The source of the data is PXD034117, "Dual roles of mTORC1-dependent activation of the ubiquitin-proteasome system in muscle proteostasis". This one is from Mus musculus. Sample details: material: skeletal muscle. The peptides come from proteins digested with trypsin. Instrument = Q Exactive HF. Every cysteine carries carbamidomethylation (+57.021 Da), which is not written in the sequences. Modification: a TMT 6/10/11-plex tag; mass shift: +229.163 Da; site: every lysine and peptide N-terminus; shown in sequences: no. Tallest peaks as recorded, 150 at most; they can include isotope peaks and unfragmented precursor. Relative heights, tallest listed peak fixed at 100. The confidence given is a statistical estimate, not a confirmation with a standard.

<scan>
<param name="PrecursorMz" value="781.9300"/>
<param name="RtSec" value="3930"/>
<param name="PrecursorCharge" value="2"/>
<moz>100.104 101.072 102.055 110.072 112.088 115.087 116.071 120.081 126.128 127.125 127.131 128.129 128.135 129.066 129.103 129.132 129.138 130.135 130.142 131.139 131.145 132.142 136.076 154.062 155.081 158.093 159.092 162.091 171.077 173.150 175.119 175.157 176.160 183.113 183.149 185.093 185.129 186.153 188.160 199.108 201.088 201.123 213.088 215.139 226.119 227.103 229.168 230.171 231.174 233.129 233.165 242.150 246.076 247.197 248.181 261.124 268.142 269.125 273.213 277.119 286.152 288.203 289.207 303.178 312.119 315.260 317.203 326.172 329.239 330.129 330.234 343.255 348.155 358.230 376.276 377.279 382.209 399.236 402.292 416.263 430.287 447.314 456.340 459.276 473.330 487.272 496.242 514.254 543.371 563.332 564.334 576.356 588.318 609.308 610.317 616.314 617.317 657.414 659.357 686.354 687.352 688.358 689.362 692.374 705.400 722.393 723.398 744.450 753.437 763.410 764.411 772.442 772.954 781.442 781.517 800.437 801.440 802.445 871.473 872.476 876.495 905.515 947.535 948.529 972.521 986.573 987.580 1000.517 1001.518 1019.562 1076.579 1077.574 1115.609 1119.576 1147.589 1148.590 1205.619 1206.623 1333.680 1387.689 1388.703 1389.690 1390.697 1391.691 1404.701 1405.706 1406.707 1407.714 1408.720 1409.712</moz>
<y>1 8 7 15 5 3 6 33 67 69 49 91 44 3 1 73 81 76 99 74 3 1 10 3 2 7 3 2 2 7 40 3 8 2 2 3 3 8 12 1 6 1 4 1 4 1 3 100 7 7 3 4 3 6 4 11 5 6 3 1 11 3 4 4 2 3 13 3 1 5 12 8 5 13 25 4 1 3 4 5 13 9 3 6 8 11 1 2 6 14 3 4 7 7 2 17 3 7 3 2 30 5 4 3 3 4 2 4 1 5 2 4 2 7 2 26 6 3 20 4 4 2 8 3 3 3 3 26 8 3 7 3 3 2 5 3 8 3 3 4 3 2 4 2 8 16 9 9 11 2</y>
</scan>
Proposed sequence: QEEALAEFLQR
Confidence in the match: probable
Formula: C66[13C]4H112N17[15N]O22 | Calculated mass: 1561.8303 Da | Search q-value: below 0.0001 | Protein's organism: Mus musculus | Measured neutral mass: 1561.845 Da
Ions assigned: immonium Q (101.072), immonium E (102.055), immonium R-NH3 (112.088), immonium F (120.081), reporter ion (126.128), reporter ion (127.125), reporter ion (127.131), reporter ion (128.129), reporter ion (128.135), reporter ion (129.132), reporter ion (129.138), reporter ion (130.135), reporter ion (130.142), reporter ion (131.139), reporter ion (131.145), reporter ion M+1 (132.142), y1-NH3 (158.093), y1 (175.119), intact tag (230.171), intact tag M+1 (231.174), y2-NH3 (286.152), y2 (303.178), int. EEA-H2O (312.119), int. EEA (330.129), a1 (330.234), int. AEF (348.155), b1 (358.230), y6++ (382.209), y3-NH3 (399.236), y3 (416.263), a2 (459.276), b2 (487.272), y4 (563.332), y4 M+1 (564.334), a3 (588.318), b3 (616.314), b3 M+1 (617.317), a4 (659.357), b4 (687.352), b4 M+1 (688.358), b4 M+2 (689.362), y5 (692.374), y6 (763.410), y6 M+1 (764.411), a5 (772.442), b5 (800.437), b5 M+1 (801.440), b5 M+2 (802.445), b6 (871.473), b6 M+1 (872.476), y7 (876.495), y8 (947.535), a7 (972.521), b7 (1000.517), b7 M+1 (1001.518), y9 (1076.579), y9 M+1 (1077.574), b8 (1147.589), b8 M+1 (1148.590), y10 (1205.619), y10 M+1 (1206.623)
Another precursor seems to contribute: SLLNSLEEAK, charge 2, m/z 781.47; its peaks: y1 (376.276), b2 (430.287), y2 (447.314), b3 (543.371), y3 (576.356), b4 (657.414), y4 (705.400), b5 (744.450), y6 (905.515), b7 (986.573), y7 (1019.562), b8 (1115.609)